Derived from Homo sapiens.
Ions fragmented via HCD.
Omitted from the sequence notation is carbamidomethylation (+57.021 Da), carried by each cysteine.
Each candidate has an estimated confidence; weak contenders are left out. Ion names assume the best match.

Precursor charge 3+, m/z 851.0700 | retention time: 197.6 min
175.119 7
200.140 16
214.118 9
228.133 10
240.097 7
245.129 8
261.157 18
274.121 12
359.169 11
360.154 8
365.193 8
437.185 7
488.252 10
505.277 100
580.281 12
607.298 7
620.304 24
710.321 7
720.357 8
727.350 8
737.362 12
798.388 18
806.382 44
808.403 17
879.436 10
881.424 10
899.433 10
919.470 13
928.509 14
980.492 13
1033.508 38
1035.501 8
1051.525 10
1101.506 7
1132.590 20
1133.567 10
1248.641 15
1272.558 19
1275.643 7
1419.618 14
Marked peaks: {"261.157": "y2 +NK", "505.277": "y4 +PF", "620.304": "y5 +D", "806.382": "y6 +W", "919.470": "y7 +I", "1033.508": "y8 +N", "1132.590": "y9 +V", "228.133": "b2 +NI", "365.193": "b3 +H", "580.281": "b5 +NT", "727.350": "b6 +F", "798.388": "b7 +A", "899.433": "b8 +T", "1272.558": "b13", "1419.618": "b14 +F", "710.321": "b14^2", "488.252": "y4-NH3", "881.424": "b8-H2O", "200.140": "a2", "214.118": "internal VN", "245.129": "internal PF", "359.169": "internal PFN", "360.154": "internal DPF"}
Top candidate: NIHNTFATGGSDGFVNIWDPFNK (99%)
Formula: C116H163N31O35 | Intensity explained: 72% | Species: Homo sapiens | Observed mass: 2550.188 Da